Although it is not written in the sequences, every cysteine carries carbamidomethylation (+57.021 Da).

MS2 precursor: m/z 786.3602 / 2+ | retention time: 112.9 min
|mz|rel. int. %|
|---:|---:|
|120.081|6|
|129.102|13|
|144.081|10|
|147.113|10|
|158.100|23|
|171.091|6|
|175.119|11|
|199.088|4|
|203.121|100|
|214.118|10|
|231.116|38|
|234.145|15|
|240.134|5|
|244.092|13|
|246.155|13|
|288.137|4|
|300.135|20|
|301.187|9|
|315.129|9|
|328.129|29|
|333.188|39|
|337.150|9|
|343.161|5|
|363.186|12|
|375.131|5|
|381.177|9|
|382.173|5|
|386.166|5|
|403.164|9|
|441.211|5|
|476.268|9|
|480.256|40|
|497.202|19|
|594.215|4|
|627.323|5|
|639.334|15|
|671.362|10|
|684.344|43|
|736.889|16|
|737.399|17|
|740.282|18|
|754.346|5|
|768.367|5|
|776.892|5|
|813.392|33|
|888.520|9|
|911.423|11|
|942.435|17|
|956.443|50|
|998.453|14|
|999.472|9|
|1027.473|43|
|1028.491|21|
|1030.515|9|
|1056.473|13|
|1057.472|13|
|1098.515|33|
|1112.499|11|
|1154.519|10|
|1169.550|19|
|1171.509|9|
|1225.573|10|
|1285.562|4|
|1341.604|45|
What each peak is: 147.113 y1 +K; 234.145 y2 +S; 363.186 y3 +E; 476.268 y4 +L; 639.334 y5 +Y; 768.367 y6 +E; 956.443 y8 +GM; 1027.473 y9 +A; 1098.515 y10 +A; 1169.550 y11 +A; 1341.604 y13 +GD; 231.116 b2 +MV; 288.137 b3 +G; 403.164 b4 +D; 129.102 y1-H2O; 441.211 y7-H2O^2; 203.121 a2; 214.118 AAA internal; 244.092 GDA internal; 315.129 GDAA internal; 343.161 VGDA internal
Best hit: MVGDAAAGMEYLESK
Match probability: 99%
Elemental formula: C66H106N16O24S2
Matched intensity: 44%
Protein: Tyrosine-protein kinase Fes/Fps (FES, P07332)
Residues: 663-677
Measured neutral mass: 1570.706 Da

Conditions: Sample species: Homo sapiens. Fragmentation = HCD.